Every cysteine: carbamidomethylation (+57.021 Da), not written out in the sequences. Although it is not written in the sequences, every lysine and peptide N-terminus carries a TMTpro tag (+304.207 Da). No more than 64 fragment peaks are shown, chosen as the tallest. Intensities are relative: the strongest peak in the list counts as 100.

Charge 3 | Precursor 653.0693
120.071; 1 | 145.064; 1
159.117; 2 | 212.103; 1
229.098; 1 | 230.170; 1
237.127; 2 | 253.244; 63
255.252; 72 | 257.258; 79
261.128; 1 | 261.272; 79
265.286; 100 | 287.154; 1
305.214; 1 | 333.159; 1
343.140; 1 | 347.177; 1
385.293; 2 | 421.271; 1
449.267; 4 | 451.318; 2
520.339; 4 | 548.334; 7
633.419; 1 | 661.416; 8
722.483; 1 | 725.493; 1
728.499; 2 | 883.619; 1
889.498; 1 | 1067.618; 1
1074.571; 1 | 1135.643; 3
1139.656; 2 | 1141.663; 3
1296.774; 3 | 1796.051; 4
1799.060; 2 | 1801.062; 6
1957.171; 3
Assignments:
451.32  y1+
883.62  y2+
1296.77  y6+
449.27  b2+
548.33  b3+
661.42  b4+
1074.57  b8+
421.27  a2+
520.34  a3+
633.42  a4+
1957.17  precursor+
305.21  tag ion
Putative peptide: GSVLPNSDKK
ID confidence: strong, 90%
Precursor mass error: +1.8 ppm
Explained intensity: 8%
Backbone bonds with an ion: 5 of 9
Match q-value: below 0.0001
Source protein: Sterol carrier protein 2 (Scp2, G3GW11)
Residues: 483-492

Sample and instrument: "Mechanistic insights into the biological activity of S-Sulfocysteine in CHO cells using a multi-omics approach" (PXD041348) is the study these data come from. The biological source of the sample is Cricetulus griseus. The digesting enzyme was trypsin. Acquisition was done on timsTOF Pro.